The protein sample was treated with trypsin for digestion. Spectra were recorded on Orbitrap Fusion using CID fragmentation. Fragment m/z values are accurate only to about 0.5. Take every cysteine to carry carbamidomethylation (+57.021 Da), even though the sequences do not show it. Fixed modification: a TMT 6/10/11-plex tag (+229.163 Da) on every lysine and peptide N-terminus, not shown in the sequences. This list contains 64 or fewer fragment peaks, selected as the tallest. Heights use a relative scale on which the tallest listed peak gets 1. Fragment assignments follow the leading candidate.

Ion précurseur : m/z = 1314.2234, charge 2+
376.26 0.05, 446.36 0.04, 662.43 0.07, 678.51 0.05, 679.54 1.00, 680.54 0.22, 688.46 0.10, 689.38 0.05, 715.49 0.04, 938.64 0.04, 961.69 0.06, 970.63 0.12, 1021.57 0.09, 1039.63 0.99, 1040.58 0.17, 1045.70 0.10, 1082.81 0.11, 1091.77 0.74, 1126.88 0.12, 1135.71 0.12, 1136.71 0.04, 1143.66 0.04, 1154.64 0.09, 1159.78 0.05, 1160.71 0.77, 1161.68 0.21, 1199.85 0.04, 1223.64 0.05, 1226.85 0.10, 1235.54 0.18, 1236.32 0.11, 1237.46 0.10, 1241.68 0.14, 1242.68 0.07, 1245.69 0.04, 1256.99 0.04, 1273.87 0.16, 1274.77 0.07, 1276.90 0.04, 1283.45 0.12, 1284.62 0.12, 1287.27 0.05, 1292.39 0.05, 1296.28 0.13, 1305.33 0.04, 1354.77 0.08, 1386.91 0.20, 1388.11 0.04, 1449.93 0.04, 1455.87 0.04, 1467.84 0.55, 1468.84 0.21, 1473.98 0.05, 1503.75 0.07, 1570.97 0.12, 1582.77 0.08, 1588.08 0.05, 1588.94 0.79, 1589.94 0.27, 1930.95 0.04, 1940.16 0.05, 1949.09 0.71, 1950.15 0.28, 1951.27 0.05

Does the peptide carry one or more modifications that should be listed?
No modification to report.

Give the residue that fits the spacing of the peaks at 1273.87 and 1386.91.
The step is 113.04; leucine or isoleucine (L/I) has residue mass 113.08 and matches it.

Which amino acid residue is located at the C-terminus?
Lysine, written K.

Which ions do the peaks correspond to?
y1+ = 376.26, y3+ = 679.54, y6+ = 938.64, y7+ = 1039.63, y8+ = 1154.64, y9+ = 1241.68, y10+ = 1354.77, y11+ = 1467.84, y12+ = 1582.77, y13+ = 1940.16, y13++ = 970.63, y15++ = 1091.77, b2+ = 446.36, b4+ = 688.46, b5+ = 1045.70, b6+ = 1160.71, b7+ = 1273.87, b8+ = 1386.91, b9+ = 1473.98, b10+ = 1588.94, b14+ = 1949.09, b16++ = 1126.88, y3-NH3+ = 662.43, y7-H2O+ = 1021.57, y9-H2O+ = 1223.64, y11-H2O+ = 1449.93, y13-H2O++ = 961.69, y15-H2O++ = 1082.81, b6-NH3+ = 1143.66, b9-H2O+ = 1455.87, b10-H2O+ = 1570.97, b14-H2O+ = 1930.95, a7+ = 1245.69, precursor-H2O++ = 1305.33, y3+ 13C = 680.54, b4+ 13C = 689.38, y7+ 13C = 1040.58, b6+ 13C = 1161.68, y9+ 13C = 1242.68, b7+ 13C = 1274.77, y11+ 13C = 1468.84, b10+ 13C = 1589.94, b14+ 13C = 1950.15

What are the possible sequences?
TDLEKDIISDTSGDFRK (99%)

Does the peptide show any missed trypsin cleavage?
The chain stayed uncut after K5 and R16, which makes 2.

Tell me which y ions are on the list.
y1, y3, y6, y7, y8, y9, y10, y11, y12, y13 and y15.

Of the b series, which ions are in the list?
b2, b4, b5, b6, b7, b8, b9, b10, b14 and b16.